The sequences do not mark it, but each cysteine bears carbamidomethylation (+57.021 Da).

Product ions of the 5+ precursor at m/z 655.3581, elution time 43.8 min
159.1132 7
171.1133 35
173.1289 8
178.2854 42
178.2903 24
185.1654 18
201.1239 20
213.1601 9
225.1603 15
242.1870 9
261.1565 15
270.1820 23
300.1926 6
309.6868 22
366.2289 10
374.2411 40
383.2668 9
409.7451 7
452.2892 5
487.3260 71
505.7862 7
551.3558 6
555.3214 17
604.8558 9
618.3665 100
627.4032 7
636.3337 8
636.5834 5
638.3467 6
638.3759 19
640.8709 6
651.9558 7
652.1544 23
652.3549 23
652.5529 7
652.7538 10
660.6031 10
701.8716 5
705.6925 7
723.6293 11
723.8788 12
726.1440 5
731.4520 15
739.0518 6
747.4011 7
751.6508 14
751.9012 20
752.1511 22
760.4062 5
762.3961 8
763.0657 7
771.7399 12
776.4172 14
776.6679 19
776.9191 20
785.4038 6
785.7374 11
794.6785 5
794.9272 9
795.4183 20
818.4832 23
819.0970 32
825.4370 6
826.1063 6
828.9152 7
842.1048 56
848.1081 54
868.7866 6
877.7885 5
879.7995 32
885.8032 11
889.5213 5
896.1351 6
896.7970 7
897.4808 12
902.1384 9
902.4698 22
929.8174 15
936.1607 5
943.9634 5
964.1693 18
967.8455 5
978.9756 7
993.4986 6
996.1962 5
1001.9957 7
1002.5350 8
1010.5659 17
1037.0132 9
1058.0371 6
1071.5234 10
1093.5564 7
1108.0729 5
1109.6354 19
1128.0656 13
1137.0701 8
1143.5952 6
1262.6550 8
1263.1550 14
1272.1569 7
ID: VAVLSVTEGEDKPLKYPHMFAAASLMLLNK [90%]
Molecular formula: C149H242N36O42S2
Error: +5.9 ppm
Intensity explained: 51%
From protein: Hydrogenase maturation factor HypB (hypB, P0AAN3)
Residues: 210-239
Species: Escherichia coli
Neutral mass: 3271.754 Da
Interpreted peaks: 261.1565 is y2; 374.2411 is y3; 487.3260 is y4; 618.3665 is y5; 309.6868 is y5++; 731.4520 is y6; 366.2289 is y6++; 818.4832 is y7; 409.7451 is y7++; 889.5213 is y8; 723.8788 is y13++; 825.4370 is y22+++; 902.1384 is y24+++; 964.1693 is y26+++; 171.1133 is b2; 270.1820 is b3; 383.2668 is b4; 771.7399 is b21+++; 795.4183 is b22+++; 819.0970 is b23+++; 848.1081 is b24+++; 885.8032 is b25+++; 452.2892 is b5-H2O; 551.3558 is b6-H2O; 1262.6550 is b24-H2O++; 1263.1550 is b24-NH3++; 242.1870 is a3; 651.9558 is precursor-NH3^5; 173.1289 is int. LS-CO; 185.1654 is int. VL-CO; 201.1239 is int. LS; 213.1601 is int. VL; 300.1926 is int. VLS; 652.1544 is precursor-NH3^5 iso1; 652.3549 is precursor-NH3^5 iso2; 652.5529 is precursor-NH3^5 iso3; 902.4698 is y24+++ iso1

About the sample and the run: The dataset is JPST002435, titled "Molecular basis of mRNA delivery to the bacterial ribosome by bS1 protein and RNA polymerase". Source organism: Escherichia coli. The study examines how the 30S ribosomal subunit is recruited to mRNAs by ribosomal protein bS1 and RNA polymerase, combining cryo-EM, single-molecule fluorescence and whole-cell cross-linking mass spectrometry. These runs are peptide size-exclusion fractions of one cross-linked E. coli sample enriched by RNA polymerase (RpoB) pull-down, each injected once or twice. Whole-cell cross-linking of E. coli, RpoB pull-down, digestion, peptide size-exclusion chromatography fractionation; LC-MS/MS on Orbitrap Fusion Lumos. Experimental condition: fraction: peptide SEC fraction 5. Proteolysis was carried out with trypsin. MS instrument: Orbitrap Fusion Lumos | fragmentation: HCD.